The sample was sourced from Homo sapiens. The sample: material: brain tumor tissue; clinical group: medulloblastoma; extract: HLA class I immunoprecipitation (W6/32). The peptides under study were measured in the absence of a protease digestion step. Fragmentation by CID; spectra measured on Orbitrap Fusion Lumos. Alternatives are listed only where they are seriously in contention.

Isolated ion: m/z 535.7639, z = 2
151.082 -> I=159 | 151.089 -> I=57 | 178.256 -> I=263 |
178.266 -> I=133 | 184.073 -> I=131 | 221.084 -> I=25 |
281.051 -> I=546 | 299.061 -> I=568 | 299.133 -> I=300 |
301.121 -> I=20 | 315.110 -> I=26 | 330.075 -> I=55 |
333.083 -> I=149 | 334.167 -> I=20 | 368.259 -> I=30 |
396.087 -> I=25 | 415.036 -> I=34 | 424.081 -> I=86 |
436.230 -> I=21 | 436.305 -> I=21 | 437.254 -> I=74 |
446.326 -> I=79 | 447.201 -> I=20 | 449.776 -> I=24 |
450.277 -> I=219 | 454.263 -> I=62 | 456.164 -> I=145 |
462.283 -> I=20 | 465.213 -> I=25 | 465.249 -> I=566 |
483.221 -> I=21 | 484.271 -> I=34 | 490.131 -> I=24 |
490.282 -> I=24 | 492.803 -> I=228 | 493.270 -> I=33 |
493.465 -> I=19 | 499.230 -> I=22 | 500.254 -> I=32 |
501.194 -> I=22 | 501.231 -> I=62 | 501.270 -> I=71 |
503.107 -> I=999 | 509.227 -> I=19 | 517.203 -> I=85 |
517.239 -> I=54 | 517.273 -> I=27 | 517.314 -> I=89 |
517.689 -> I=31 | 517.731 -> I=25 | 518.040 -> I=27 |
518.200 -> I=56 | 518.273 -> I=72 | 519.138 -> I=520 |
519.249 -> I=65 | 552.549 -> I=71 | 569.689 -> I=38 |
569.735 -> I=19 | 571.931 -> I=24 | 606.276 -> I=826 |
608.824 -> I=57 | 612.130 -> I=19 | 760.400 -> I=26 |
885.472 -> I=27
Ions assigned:
- 509.227: y4
- 606.276: y5 +P
- 465.249: b4
- 760.400: b7 +PPT
- 437.254: a4
First choice: FAFVPPTEY 85%
Molecular formula: C54H71N9O14; Explained intensity: 20%; Bonds covered: 3 of 8; Precursor neutral mass: 1069.513 Da